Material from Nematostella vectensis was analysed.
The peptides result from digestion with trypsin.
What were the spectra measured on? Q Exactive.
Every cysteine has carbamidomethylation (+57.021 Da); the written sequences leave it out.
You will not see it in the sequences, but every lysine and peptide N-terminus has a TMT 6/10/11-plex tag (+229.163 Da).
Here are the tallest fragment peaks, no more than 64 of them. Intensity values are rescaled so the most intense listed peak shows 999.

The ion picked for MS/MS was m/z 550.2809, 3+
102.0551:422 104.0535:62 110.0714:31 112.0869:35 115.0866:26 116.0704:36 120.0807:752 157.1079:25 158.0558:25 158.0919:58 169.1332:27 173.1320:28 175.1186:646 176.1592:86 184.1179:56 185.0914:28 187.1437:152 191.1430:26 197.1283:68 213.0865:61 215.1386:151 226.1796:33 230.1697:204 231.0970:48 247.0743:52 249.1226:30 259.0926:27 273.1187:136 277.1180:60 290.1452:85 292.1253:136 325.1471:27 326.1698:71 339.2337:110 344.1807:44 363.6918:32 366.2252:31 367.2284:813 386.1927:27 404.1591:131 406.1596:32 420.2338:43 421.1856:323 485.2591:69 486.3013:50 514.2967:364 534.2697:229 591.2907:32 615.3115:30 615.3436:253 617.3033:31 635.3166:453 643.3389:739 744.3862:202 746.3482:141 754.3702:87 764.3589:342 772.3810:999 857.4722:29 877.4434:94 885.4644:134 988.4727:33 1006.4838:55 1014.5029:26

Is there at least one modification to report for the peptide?
No, none.

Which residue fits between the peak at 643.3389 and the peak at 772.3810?
The gap equals 129.0421 and corresponds to glutamate (E), which has a residue mass of 129.0426.

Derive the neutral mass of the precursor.
(m/z − 1.00728) × 3 = 1647.821 Da.

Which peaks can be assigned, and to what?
[(102.0551, "imm(E)"), (104.0535, "imm(M)"), (110.0714, "imm(H)"), (112.0869, "imm(R-NH3)"), (120.0807, "imm(F)"), (157.1079, "y1-H2O+"), (158.0919, "y1-NH3+"), (175.1186, "y1+"), (184.1179, "b1++"), (187.1437, "internal TI-CO"), (197.1283, "internal TI-H2O"), (213.0865, "internal ET-H2O"), (215.1386, "internal TI"), (230.1697, "cleaved tag"), (231.0970, "internal ET"), (247.0743, "internal MD"), (249.1226, "internal FE-CO"), (259.0926, "internal EE"), (273.1187, "y2-NH3+"), (277.1180, "internal FE"), (290.1452, "y2+"), (326.1698, "internal LET-H2O"), (339.2337, "a1+"), (344.1807, "internal LET"), (367.2284, "b1+"), (404.1591, "y3-NH3+"), (406.1596, "internal FEE"), (421.1856, "y3+"), (486.3013, "a2+"), (514.2967, "b2+"), (534.2697, "y4+"), (615.3436, "a3+"), (617.3033, "y5-H2O+"), (635.3166, "y5+"), (643.3389, "b3+"), (744.3862, "a4+"), (746.3482, "y6-H2O+"), (754.3702, "b4-H2O+"), (764.3589, "y6+"), (772.3810, "b4+"), (857.4722, "a5+"), (877.4434, "y7+"), (885.4644, "b5+"), (988.4727, "y8-H2O+"), (1006.4838, "y8+"), (1014.5029, "b6+")]

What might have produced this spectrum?
  HFEELETIMDR | 99%

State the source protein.
SWI/SNF complex subunit SMARCC2 (NEMVEDRAFT_v1g30373, A7RGR1), residues 884 to 894.

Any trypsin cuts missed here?
Missed cleavages: none.

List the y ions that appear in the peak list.
y1, y2, y3, y4, y5, y6, y7 and y8.

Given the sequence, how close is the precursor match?
Computed m/z 550.2783, giving +4.8 ppm error.